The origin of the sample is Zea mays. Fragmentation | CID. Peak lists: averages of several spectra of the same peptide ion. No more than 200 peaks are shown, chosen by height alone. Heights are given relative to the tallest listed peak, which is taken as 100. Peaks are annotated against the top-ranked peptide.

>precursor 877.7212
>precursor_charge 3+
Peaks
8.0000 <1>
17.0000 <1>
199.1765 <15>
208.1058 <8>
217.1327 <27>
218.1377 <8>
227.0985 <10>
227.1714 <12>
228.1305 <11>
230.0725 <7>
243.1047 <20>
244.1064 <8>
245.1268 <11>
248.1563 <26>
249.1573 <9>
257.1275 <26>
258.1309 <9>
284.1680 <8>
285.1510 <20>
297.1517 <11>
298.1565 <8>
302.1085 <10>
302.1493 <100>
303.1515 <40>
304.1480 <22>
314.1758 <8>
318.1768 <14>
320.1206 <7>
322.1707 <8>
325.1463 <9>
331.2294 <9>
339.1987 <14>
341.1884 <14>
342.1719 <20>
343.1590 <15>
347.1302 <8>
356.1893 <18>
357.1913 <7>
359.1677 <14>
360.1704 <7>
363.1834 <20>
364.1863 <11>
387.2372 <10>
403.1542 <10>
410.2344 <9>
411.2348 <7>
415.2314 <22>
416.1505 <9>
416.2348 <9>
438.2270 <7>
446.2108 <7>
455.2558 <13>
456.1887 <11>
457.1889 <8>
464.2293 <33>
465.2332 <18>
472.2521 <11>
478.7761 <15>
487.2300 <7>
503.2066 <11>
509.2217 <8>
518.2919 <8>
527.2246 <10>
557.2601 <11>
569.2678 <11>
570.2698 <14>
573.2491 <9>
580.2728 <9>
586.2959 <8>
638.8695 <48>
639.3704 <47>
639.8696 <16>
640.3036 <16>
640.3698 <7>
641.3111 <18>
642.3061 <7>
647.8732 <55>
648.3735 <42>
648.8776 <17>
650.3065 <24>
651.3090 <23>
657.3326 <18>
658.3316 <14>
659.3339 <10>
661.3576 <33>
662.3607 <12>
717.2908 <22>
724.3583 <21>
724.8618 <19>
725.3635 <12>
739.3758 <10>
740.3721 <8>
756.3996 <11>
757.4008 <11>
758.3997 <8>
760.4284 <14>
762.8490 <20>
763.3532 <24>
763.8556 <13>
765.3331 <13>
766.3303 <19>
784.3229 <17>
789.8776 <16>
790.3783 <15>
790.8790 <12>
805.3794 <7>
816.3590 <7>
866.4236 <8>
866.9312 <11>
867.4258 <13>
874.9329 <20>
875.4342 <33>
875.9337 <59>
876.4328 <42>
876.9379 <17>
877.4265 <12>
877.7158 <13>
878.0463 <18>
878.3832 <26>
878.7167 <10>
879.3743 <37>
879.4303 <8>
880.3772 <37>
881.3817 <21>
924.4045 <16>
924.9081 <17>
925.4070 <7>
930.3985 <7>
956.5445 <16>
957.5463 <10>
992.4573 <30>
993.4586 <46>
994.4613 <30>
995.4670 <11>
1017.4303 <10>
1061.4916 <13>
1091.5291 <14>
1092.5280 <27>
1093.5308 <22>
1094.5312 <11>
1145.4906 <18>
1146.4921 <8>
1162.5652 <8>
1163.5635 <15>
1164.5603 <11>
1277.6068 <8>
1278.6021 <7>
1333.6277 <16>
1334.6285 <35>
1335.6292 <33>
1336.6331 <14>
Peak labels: 284.1680 -> y2 +HK | 341.1884 -> y3 +G | 557.2601 -> y5 +TD | 717.2908 -> y6 +C[Carbamidomethyl] | 816.3590 -> y7 +V | 930.3985 -> y8 +N | 1017.4303 -> y9 +S | 509.2217 -> y9^2+ | 1145.4906 -> y11 +GA | 573.2491 -> y11^2+ | 924.4045 -> y17^2+ | 318.1768 -> b3 +LGF | 580.2728 -> b5 +FD | 784.3229 -> b7 +GM[Oxidation] | 877.7158 -> parent^3+ | 878.0463 -> parent^3+ isotope | 878.3832 -> parent^3+ 2nd isotope | 878.7167 -> parent^3+ 3rd isotope | 924.9081 -> y17^2+ isotope | 925.4070 -> y17^2+ 2nd isotope | 1146.4921 -> y11 isotope
Proposed peptide: LGFFDGM[Oxidation]PEFESLGASNVC[Carbamidomethyl]TDGHK
Assignment confidence: highly likely
Modified residues: oxidation on M7 and carbamidomethylation on C19
Elemental formula: C114H167N29O39S2
Monoisotopic mass: 2630.1417 Da
Bonds covered: 11 of 23
Order taken from the database: L1-F3, F4-D5, G6-M7, P8-L13, G14-A15, T20-D21, H23-K24